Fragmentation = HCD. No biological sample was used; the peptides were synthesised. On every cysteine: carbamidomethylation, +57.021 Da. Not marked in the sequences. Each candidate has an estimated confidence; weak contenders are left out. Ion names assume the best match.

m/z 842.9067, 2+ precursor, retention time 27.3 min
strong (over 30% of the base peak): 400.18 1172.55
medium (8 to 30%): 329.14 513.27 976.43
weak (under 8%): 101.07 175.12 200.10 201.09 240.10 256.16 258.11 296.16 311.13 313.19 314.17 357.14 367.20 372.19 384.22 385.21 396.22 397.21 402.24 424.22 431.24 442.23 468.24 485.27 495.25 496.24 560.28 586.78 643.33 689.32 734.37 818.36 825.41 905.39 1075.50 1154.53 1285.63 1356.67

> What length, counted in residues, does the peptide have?
Number of residues: 15.

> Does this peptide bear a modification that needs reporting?
No, none to report.

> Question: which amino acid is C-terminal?
The residue is arginine (R).

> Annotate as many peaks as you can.
y1 175.12
y3 431.24
y4 560.28
y5 689.32
y6 818.36
y7 905.39
y8 976.43
y9 1075.50
y10 1172.55
y10 2+ 586.78
y11 1285.63
y11 2+ 643.33
y12 1356.67
b2 201.09
b3 329.14
b4 400.18
b5 513.27
b3-H2O 311.13
b5-H2O 495.25
b5-NH3 496.24
a4 372.19
a5 485.27
QA internal 200.10
EQ-H2O internal 240.10
EQ internal 258.11
QAL internal 313.19
EQAL internal 442.23
immonium Q 101.07

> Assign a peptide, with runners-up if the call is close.
AEQALPVASEEEQQR (confidence 99%)

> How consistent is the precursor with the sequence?
Calculation gives m/z 842.9105, hence an error of -4.5 ppm.

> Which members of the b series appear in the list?
b2, b3, b4 and b5.